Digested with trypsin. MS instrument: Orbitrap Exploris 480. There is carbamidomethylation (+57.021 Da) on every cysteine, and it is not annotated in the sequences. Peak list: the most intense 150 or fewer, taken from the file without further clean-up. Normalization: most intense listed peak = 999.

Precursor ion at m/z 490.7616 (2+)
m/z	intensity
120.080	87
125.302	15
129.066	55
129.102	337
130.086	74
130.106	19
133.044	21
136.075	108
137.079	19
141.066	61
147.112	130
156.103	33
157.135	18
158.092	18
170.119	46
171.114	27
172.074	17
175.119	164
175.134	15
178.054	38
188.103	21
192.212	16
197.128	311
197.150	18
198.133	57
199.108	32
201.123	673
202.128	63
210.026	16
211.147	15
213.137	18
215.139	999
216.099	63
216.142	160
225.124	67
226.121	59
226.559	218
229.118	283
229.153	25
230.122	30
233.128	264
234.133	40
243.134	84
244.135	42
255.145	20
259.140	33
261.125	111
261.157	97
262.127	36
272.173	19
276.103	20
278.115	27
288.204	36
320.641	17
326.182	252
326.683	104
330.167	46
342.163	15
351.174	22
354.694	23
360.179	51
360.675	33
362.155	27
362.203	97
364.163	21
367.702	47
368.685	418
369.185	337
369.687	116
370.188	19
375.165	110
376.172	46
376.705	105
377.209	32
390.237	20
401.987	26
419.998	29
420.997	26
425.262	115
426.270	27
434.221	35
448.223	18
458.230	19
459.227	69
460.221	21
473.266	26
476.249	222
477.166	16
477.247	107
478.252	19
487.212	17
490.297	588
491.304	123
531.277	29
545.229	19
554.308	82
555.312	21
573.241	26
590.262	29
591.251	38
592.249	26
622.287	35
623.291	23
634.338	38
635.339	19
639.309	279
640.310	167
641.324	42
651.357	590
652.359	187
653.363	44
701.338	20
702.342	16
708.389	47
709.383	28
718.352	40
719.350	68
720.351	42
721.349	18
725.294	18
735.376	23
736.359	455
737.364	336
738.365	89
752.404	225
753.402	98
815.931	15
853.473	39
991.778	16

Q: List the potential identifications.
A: DITPEHIR
Confidence in the match: 0.99
Could also be: nothing close

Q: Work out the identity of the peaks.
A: y1-17 at 158.092; y1 at 175.119; a2 at 201.123; a2 13C at 202.128; b2 at 229.118; b2 13C at 230.122; y2 at 288.204; y5(2+) at 326.182; y5(2+) 13C at 326.683; b3 at 330.167; int(PEH) at 364.163; y6-18(2+) at 367.702; y6(2+) at 376.705; y6(2+) 13C at 377.209; y3 at 425.262; int(PEHI) at 477.247; int(PEHI) 13C at 478.252; y4 at 554.308; y4 13C at 555.312; y5 at 651.357; y5 13C at 652.359; y5 13C2 at 653.363; y6-17 at 735.376; y6 at 752.404; y6 13C at 753.402